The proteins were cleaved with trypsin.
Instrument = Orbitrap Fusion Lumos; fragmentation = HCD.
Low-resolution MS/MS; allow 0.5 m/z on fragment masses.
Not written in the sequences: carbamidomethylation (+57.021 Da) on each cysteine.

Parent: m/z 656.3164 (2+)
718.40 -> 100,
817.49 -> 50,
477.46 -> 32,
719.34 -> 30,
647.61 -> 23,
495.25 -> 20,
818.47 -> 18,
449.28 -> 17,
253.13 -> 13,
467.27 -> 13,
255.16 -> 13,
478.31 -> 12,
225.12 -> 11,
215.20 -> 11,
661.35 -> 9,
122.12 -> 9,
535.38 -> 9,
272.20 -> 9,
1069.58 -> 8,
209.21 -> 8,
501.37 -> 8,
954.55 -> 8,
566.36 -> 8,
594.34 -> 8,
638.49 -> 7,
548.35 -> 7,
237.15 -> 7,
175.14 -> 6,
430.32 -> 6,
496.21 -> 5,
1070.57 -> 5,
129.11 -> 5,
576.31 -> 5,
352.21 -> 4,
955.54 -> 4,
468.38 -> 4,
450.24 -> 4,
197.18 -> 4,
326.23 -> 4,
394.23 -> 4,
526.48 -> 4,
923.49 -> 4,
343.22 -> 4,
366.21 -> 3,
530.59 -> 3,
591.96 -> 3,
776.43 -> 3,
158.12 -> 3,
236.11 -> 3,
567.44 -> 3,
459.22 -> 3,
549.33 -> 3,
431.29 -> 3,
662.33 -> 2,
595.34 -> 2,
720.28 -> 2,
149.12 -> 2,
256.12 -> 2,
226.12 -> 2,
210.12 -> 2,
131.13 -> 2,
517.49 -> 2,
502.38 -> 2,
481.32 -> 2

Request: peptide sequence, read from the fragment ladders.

Precursor record: m/z 656.3164 | charge 2+ | neutral mass 1310.618 Da.

y fragments, read from the C-terminus, starting with one water and one proton (19.018):
y1 175.14: +156.12 = R
y2 272.20: +97.06 = P
y3 343.22: +71.02 = A
y4 430.32: +87.10 = S
y5 501.37: +71.05 = A
y6 661.35: +159.98 = C(+57.02)
y7 718.40: +57.05 = G
y8 817.49: +99.09 = V
y9 954.55: +137.06 = H
y10 1069.58: +115.03 = D
Last y ion to MH+: 242.05 = a gap, perhaps E + L/I, or K/Q + N

b ions: N-terminus first, starting mass one proton (1.007):
b 495.25: +494.24 = an unassigned stretch
b 594.34: +99.09 = V

Partial sequence: <gap 242.05>DHVGCASAPR.

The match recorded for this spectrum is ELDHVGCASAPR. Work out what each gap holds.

242.05 = EL (calculated 242.127)
Total: 1310.604 Da calculated, 1310.618 Da from the precursor.

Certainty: 0.90
Interpreted peaks:
y1 175.14
y2 272.20
y3 343.22
y4 430.32
y5 501.37
y6 661.35
y7 718.40
y8 817.49
y9 954.55
y10 1069.58
y10^2+ 535.38
y11^2+ 591.96
b4 495.25
b5 594.34
y1-17 158.12
y2-17 255.16
b2-18 225.12
b5-18 576.31
a2 215.20
a4 467.27
a5 566.36
y9^2+ or b4-18 477.46
parent-18^2+ 647.61
b4 isotope 496.21
y5 isotope 502.38
b5 isotope 595.34
y6 isotope 662.33
y7 isotope 719.34
y8 isotope 818.47
y9 isotope 955.54
y10 isotope 1070.57